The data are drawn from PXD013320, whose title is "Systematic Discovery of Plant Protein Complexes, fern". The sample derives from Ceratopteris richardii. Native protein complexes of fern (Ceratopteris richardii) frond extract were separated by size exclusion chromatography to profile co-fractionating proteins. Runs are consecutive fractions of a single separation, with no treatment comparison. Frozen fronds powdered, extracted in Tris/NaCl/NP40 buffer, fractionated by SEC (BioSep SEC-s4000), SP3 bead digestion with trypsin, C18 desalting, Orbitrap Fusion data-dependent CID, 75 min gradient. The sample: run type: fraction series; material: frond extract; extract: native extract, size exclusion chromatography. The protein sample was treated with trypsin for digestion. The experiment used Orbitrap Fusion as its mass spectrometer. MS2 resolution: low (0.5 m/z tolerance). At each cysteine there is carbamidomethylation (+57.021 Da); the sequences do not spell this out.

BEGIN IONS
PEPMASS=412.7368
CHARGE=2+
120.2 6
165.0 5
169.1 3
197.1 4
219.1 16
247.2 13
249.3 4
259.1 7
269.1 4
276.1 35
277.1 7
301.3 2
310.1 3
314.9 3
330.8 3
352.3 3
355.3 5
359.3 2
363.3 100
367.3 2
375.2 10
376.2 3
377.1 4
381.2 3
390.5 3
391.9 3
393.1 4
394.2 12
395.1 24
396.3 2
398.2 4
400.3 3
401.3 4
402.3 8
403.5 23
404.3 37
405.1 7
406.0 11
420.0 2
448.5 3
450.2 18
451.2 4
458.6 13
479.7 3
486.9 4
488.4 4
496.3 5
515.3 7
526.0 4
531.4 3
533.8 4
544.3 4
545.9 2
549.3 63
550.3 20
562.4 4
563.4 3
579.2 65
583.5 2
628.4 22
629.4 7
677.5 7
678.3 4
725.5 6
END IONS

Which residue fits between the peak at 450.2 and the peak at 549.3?
Gap 99.1: valine (V), residue mass 99.1.

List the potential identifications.
FQVGVFK
Conf.: secure, 99%
Also possible: n/a

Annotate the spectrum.
y4 = 450.2 | y5 = 549.3 | b2 = 276.1 | b3 = 375.2 | b2-NH3 = 259.1 | prec-H2O++ = 403.5 | y4 isotope = 451.2 | y5 isotope = 550.3

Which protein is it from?
5-oxoprolinase (KP509_30G031800, A0A8T2R247), residues 375 to 381.

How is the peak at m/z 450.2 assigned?
Assignment for m/z 450.2: y4, i.e. the last 4 residues (GVFK), charge 1+.